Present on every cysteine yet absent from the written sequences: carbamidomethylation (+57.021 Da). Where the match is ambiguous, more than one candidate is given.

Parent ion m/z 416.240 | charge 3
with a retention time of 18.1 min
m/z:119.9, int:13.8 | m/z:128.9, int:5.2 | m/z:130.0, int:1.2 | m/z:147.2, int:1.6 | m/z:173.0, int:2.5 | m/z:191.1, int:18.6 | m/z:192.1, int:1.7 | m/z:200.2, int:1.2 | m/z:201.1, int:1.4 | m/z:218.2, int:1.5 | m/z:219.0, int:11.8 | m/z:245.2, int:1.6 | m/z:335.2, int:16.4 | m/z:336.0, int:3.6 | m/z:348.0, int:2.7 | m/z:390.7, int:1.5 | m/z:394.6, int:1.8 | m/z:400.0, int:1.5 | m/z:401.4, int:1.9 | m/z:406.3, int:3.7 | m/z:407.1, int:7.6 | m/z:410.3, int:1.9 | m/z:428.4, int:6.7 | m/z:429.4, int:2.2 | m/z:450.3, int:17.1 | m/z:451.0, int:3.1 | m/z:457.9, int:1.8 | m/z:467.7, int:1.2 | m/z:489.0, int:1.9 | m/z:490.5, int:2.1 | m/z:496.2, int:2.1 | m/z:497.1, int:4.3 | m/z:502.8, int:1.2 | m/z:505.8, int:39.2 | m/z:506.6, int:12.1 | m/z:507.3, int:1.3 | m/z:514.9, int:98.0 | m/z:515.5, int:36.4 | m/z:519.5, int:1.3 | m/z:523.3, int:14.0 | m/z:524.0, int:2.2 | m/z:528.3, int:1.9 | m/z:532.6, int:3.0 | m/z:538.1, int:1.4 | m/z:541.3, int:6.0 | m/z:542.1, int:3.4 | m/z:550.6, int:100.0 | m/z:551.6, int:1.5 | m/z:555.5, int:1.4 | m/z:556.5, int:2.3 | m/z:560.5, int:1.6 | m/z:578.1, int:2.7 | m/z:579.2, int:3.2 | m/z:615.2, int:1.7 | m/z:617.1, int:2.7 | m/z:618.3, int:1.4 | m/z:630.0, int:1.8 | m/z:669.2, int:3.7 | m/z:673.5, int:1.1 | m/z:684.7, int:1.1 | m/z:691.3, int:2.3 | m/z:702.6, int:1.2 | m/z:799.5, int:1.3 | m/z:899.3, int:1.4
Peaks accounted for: 119.9 Imm-F, 191.1 a(2), 219.0 b(2), 335.2 y(6)^2, 348.0 b(3), 428.4 y(4), 429.4 y(4) iso1, 505.8 y(9)-H2O^2, 514.9 y(9)^2, 515.5 b(9)^2, 541.3 y(10)-H2O^2, 550.6 y(10)^2 or b(10)^2, 556.5 y(5), 578.1 b(5), 691.3 b(6)
Assignment: FAETEIKPIAK
Posterior probability: 99%
PTMs: none; Intensity explained: 72%; Backbone bonds with an ion: 6 of 10; Taxon: Anaerotignum neopropionicum

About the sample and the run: Organisms in this study: Acetobacterium wieringae and Anaerotignum neopropionicum DSM 3847. Conditions of this sample: strain: Acetobacterium wieringae strain JM + Anaerotignum neopropionicum DSM 3847; material: cell pellet; treatment: carbon monoxide with 20 mM acetate; medium: basal medium with 1 mM formate, 0.1 g/L yeast extract, 20 mM acetate, CO/N2/CO2 (50:30:20) headspace; time: day 4; extract: SDS lysate, in-gel trypsin digest; fraction: gel slice 2. Digestion protease: trypsin. The measurements used LTQ Orbitrap as the mass spectrometer and CID for fragmentation. Low-resolution MS/MS; allow 0.5 m/z on fragment masses.